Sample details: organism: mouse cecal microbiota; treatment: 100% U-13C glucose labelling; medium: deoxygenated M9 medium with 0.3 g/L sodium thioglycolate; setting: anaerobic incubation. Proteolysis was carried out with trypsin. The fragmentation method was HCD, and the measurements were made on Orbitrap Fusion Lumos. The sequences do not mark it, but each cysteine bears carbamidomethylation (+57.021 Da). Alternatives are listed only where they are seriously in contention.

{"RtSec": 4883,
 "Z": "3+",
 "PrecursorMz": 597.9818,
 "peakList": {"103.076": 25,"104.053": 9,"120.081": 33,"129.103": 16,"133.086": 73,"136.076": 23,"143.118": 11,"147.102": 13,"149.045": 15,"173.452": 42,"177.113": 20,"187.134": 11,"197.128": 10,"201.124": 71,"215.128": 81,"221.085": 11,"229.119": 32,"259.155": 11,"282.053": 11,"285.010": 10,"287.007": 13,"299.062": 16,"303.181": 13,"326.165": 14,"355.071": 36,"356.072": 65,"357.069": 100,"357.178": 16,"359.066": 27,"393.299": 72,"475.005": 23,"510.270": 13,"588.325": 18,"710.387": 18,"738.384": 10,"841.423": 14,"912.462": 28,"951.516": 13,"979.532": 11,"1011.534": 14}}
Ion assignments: y4 = 510.27, y6 +LS = 710.39, y7 +M = 841.42, y8 +A = 912.46, y9 +V = 1011.53, b2 +DI = 229.12, b4 +AG = 357.18, b10 = 951.52, y14-NH3++ = 738.38, a2 = 201.12, immonium M = 104.05, immonium F = 120.08
Rank 1: DIAGLDPVVAMLSFSTR
ID confidence: very likely, 90%
Not ruled out: none
PTMs: none | Formula: C79H130N20O25S | Theoretical neutral mass: 1790.9237 Da | Error: -0.1 ppm | Matched intensity: 25% | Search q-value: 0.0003 | Residues whose order the peaks leave open: D1-I2, A3-G4, L5-V8, L12-S13, F14-R17